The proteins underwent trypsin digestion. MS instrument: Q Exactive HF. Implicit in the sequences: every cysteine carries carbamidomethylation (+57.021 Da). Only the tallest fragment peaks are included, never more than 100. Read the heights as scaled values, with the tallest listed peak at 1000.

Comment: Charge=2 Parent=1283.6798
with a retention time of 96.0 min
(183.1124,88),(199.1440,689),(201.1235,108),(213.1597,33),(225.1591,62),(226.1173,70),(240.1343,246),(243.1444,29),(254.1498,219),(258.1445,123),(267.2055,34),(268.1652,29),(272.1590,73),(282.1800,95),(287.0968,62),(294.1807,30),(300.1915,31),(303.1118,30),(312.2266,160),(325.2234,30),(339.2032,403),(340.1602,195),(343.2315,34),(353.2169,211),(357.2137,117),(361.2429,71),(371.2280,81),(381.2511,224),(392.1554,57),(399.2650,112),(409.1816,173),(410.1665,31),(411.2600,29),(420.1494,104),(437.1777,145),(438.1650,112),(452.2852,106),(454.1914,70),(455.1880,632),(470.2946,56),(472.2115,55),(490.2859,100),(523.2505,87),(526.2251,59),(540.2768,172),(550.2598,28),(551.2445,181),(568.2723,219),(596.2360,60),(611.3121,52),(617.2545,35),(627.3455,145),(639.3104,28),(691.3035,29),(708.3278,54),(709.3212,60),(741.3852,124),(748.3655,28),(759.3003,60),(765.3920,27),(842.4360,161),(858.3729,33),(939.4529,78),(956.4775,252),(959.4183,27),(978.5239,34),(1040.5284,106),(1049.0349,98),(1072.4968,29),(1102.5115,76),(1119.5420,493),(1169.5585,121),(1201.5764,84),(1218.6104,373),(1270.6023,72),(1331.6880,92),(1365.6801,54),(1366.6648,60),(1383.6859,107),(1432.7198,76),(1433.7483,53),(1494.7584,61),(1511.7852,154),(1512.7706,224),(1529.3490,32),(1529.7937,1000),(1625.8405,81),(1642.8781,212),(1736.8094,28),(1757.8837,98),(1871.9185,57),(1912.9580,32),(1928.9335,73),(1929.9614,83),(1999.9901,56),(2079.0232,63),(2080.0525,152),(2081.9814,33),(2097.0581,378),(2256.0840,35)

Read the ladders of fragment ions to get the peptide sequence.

With m/z 1283.6798 and charge 2+, the precursor has a neutral mass of 2565.345 Da.

y ladder (C-terminus first), start = water + proton (19.018):
y 361.2429: +342.2251 = an open gap
y 490.2859: +129.0430 = E
y 627.3455: +137.0596 = H
y 741.3852: +114.0397 = N
y 842.4360: +101.0508 = T
y 956.4775: +114.0415 = N
y 1119.5420: +163.0645 = Y
y 1218.6104: +99.0684 = V
y 1331.6880: +113.0776 = L/I
y 1432.7198: +101.0318 = T
y 1757.8837: +325.1639 = an open gap
y 1871.9185: +114.0348 = N
y 1999.9901: +128.0716 = tentatively Q, or A + G, order unknown
y 2097.0581: +97.0680 = P
The last y ion falls 469.29 short of MH+, which corresponds to an open gap

The b-ion series, read from the N-terminus, with a start of 1.007 (one proton):
b2 199.1440: +198.1367 = possibly V + V
b3 312.2266: +113.0826 = L/I
b4 399.2650: +87.0384 = S
b5 470.2946: +71.0296 = A

That gives <gap 198.1367>LSAP<gap 128.0716>N<gap 325.1639>TLVYNTNHE<gap 342.2251>; these steps do not settle the rest. Leu and Ile weigh the same, so both are written L.

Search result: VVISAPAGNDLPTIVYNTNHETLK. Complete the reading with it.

The gap of 198.1367 is VV, calculated 198.137.
The gap of 128.0716 is AG, calculated 128.059.
The gap of 325.1639 is DLP, calculated 325.164.
The gap of 342.2251 is TLK, calculated 342.227.
Total: 2565.344 Da calculated, 2565.345 Da from the precursor.

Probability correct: 0.99
Interpreted peaks:
183.1124  internal IS-H2O
199.1440  b2
201.1235  internal IS
213.1597  internal VI
226.1173  internal PAG
240.1343  internal APA
254.1498  internal ISA-H2O
272.1590  internal ISA
282.1800  internal VIS-H2O
287.0968  internal GND
300.1915  internal VIS
312.2266  b3
340.1602  internal PAGN
343.2315  y3-H2O
361.2429  y3
371.2280  internal VISA
381.2511  b4-H2O
399.2650  b4
411.2600  internal PTIV
452.2852  b5-H2O
455.1880  internal PAGND
470.2946  b5
490.2859  y4
568.2723  internal PAGNDL
627.3455  y5
741.3852  y6
765.3920  y13^2+
842.4360  y7
939.4529  y8-NH3
956.4775  y8
1040.5284  y19-NH3^2+
1049.0349  y19^2+
1102.5115  y9-NH3
1119.5420  y9
1201.5764  y10-NH3
1218.6104  y10
1331.6880  y11
1432.7198  y12
1511.7852  y13-H2O
1512.7706  y13-NH3
1529.7937  y13
1625.8405  y14-NH3
1642.8781  y14
1757.8837  y15
1871.9185  y16
1999.9901  y18
2079.0232  y19-H2O
2080.0525  y19-NH3
2097.0581  y19